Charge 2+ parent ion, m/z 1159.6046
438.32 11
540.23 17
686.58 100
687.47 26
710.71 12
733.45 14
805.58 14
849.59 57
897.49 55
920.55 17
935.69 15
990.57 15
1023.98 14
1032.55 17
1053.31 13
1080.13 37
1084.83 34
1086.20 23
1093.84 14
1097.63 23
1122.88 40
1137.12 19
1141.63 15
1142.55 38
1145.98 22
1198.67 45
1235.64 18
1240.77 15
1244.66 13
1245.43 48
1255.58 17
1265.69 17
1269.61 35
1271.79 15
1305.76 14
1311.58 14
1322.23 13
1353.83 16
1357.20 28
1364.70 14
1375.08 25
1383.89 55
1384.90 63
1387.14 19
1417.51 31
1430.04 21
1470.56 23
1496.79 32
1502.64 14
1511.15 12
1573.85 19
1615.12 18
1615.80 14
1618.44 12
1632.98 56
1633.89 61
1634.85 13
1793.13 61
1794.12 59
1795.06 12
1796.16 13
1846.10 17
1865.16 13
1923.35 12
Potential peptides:
#1 LGVANAPQALNADYAYPISELK (high, 90%)
PTMs: none | Chemical formula: C105H164N26O33 | Theoretical neutral mass: 2317.1954 Da | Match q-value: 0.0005
Peak assignments: 438.32 (b5-17) | 686.58 (y6) | 687.47 (y6 isotope) | 733.45 (b8-18) | 805.58 (b9-17) | 849.59 (y7) | 920.55 (y8) | 935.69 (b10) | 1032.55 (b11-17) | 1198.67 (y10) | 1235.64 (b13) | 1269.61 (y11) | 1383.89 (y12) | 1496.79 (y13) | 1615.80 (b16-17) | 1632.98 (b16) | 1633.89 (b16 isotope) | 1793.13 (y16) | 1794.12 (y16 isotope) | 1846.10 (y17-18)

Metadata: Species listed for the study: Bathymodiolus thermophilus and Bathymodiolus azoricus. Sample details: material: gill tissue. The digestion used trypsin. The fragment scans are low resolution (about ±0.5 m/z).